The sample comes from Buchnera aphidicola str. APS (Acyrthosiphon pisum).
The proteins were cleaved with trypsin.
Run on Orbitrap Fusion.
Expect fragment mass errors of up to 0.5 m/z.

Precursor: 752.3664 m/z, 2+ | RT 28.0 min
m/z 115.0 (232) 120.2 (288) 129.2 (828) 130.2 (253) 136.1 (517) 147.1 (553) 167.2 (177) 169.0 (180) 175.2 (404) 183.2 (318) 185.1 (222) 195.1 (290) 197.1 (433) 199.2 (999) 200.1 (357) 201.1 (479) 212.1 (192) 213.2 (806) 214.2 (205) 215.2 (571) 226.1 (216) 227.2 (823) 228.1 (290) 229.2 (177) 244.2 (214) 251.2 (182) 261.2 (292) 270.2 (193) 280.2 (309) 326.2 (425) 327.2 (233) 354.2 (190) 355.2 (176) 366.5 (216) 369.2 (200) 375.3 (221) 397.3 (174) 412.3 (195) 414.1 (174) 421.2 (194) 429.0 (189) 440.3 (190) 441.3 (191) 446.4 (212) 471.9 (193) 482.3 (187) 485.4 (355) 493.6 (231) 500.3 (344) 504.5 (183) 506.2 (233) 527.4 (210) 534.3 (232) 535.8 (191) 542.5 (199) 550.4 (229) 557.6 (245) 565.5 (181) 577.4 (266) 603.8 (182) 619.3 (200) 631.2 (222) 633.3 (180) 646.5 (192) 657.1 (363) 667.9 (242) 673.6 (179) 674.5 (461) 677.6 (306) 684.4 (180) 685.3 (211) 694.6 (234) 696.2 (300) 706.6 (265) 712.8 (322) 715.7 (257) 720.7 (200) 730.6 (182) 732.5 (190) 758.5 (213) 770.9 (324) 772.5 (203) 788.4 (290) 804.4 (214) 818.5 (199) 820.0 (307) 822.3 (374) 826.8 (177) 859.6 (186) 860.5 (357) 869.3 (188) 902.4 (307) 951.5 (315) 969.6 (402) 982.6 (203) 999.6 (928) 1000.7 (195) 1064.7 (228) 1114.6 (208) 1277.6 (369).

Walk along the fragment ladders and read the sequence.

Precursor at m/z 752.3664 and 2+, hence neutral mass 1502.718 Da.

The y series is read from the C-terminus and starts from water plus a proton (19.018):
y1 147.1: +128.1 = K/Q
y2 261.2: +114.1 = N
y3 375.3: +114.1 = N
y4 446.4: +71.1 = A
y5 577.4: +131.0 = M
y6 674.5: +97.1 = P
y7 788.4: +113.9 = N
y8 902.4: +114.0 = N
y9 999.6: +97.2 = P
y10 1114.6: +115.0 = D
y11 1277.6: +163.0 = Y
Whole peptide (MH+) minus the last y ion: 226.1 = a gap that may be E + P, or L/I + L/I (this step gives no order)

What the steps support is (226.1 Da)YDPNNPMANN(K/Q); they leave the rest open.

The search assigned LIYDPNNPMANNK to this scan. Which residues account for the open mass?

226.1 Da is LI, whose residues add up to 226.168.
Peptide mass: 1502.719 Da (calculated).

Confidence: 99%
Peak annotations: y1-H2O = 129.2, immonium Y = 136.1, y1 = 147.1, a2 = 199.2, b2 = 227.2, y2-NH3 = 244.2, y2 = 261.2, y3 = 375.3, y4 = 446.4, y9²⁺ = 500.3, y5 = 577.4, y6 = 674.5, y12²⁺ = 696.2, y7 = 788.4, y8 = 902.4, y9 = 999.6, y9 iso1 = 1000.7, y10 = 1114.6, y11 = 1277.6